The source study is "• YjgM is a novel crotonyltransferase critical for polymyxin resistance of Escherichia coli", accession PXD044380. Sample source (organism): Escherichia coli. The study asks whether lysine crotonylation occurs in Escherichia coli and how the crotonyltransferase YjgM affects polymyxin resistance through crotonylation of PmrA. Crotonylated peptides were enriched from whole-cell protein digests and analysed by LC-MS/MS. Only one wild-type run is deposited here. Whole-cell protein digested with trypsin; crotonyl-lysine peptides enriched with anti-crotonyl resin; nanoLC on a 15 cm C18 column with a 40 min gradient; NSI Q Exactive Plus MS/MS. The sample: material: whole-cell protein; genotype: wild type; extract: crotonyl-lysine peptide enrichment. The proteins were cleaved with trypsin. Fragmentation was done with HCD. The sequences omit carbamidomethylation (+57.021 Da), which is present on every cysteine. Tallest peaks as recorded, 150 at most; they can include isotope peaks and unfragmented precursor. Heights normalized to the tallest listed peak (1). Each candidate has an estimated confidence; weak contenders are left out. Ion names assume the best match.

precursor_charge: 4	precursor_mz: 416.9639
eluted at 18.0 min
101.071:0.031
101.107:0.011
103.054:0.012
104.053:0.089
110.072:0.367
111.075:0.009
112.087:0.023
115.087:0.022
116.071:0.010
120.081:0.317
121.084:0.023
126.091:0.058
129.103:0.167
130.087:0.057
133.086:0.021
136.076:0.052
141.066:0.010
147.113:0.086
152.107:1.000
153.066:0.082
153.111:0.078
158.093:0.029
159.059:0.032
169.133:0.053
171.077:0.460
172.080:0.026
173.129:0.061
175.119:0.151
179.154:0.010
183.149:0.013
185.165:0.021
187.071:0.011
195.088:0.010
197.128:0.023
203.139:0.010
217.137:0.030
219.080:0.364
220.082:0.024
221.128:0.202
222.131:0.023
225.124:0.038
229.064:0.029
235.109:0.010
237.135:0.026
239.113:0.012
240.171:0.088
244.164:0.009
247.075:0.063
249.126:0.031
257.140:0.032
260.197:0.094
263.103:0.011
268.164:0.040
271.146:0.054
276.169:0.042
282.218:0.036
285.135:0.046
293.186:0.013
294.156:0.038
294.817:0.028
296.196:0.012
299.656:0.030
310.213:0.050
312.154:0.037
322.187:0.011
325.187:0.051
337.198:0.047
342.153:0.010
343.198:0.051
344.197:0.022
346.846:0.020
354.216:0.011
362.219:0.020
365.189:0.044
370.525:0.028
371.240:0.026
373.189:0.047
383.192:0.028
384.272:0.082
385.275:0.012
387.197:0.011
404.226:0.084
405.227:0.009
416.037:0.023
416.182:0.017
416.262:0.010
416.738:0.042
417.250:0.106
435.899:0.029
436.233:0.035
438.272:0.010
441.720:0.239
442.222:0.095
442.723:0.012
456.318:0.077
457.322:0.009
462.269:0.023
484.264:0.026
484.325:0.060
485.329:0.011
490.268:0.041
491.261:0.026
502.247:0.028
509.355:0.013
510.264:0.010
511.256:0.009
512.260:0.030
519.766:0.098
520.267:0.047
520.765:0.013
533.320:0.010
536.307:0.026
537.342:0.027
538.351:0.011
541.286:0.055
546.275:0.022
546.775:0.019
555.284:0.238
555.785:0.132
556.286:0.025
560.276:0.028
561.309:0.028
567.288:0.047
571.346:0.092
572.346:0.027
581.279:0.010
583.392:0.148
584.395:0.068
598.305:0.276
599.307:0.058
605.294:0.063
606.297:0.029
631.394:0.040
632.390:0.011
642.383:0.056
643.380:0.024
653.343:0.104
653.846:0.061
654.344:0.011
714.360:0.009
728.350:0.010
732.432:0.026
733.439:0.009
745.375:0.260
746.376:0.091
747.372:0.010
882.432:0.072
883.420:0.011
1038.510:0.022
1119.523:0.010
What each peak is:
175.119: y1
276.169: y2
404.226: y3
541.286: y4
271.146: y4^2
598.305: y5
299.656: y5^2
745.375: y6
373.189: y6^2
882.432: y7
441.720: y7^2
294.817: y7^3
519.766: y9^2
346.846: y9^3
555.284: y10^2
370.525: y10^3
653.343: y11^2
435.899: y11^3
247.075: b2
158.093: y1-NH3
387.197: y3-NH3
581.279: y5-NH3
728.350: y6-NH3
511.256: y9-NH3^2
546.275: y10-H2O^2
229.064: b2-H2O
342.153: b3-H2O
219.080: a2
195.088: GH internal
237.135: VH internal
240.171: K(+68.03)A-CO internal
257.140: HF-CO internal
268.164: K(+68.03)A internal
282.218: LK(+68.03)-CO internal
285.135: HF internal
294.156: GVH internal
310.213: LK(+68.03) internal
325.187: K(+68.03)AG internal
438.272: LK(+68.03)AG internal
101.071: imm(Q)
104.053: imm(M)
110.072: imm(H)
112.087: imm(R-NH3)
120.081: imm(F)
111.075: imm(H) M+1
121.084: imm(F) M+1
220.082: a2 M+1
405.227: y3 M+1
436.233: y11^3 M+1
442.222: y7^2 M+1
442.723: y7^2 M+2
520.267: y9^2 M+1
520.765: y9^2 M+2
546.775: y10-H2O^2 M+1
555.785: y10^2 M+1
556.286: y10^2 M+2
599.307: y5 M+1
653.846: y11^2 M+1
654.344: y11^2 M+2
746.376: y6 M+1
Match: DMLK(+68.03)AGVHFGHQTR
Probability correct: 99%
Molecular formula: C73H113N23O20S
Theoretical neutral mass: 1663.8253 Da
Order not fixed by the main ion series: D1-M2, G6-V7